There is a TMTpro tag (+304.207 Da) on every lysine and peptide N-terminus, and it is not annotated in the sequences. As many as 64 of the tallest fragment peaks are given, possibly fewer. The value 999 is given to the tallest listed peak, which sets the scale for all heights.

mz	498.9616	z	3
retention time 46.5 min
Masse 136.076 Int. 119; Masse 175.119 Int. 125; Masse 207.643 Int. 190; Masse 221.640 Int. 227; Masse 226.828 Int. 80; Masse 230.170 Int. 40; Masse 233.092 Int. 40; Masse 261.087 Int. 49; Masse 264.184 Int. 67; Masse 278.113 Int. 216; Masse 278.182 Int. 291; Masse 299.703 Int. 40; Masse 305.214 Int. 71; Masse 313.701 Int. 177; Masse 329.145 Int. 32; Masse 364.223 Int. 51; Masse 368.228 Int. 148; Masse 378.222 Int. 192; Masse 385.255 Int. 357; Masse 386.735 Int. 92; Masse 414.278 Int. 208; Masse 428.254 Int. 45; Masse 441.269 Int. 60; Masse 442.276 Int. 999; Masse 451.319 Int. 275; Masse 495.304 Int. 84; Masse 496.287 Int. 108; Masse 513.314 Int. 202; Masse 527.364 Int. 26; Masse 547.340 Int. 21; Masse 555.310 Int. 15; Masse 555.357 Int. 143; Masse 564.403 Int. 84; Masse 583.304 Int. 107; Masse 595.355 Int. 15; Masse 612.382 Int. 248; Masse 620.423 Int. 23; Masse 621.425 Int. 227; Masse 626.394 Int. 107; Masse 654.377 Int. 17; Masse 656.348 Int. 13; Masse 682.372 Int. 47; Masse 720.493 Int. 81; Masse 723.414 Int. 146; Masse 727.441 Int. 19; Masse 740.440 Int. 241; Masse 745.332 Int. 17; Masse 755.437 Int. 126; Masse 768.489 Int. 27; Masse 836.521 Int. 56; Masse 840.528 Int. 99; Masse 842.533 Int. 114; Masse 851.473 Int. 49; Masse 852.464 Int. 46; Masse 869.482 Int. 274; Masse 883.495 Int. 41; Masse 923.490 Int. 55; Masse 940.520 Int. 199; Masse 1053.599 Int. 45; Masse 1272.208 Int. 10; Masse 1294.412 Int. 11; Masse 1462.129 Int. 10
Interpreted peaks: 175.119 y1 +R, 385.255 y3 +PL, 513.314 y4 +Q, 612.382 y5 +V, 740.440 y6 +Q, 869.482 y7 +E, 940.520 y8 +A, 1053.599 y9 +L, 442.276 b1 +H, 221.640 b1++, 555.357 b2 +L, 278.182 b2++, 626.394 b3 +A, 313.701 b3++, 755.437 b4 +E, 378.222 b4++, 883.495 b5 +Q, 368.228 y3-NH3, 495.304 y4-H2O, 496.287 y4-NH3, 595.355 y5-NH3, 723.414 y6-NH3, 851.473 y7-H2O, 852.464 y7-NH3, 923.490 y8-NH3, 414.278 a1, 527.364 a2, 727.441 a4, 329.145 int AEQ, 305.214 whole tag
Candidate: HLAEQVQPLR
Probability correct: 99%
Other contenders: -
Mass error: -0.6 ppm | Backbone bonds with an ion: 8 of 9 | Order not fixed by the main ion series: P8-L9

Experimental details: The digestion used trypsin. Instrument for these spectra: Orbitrap Fusion Lumos.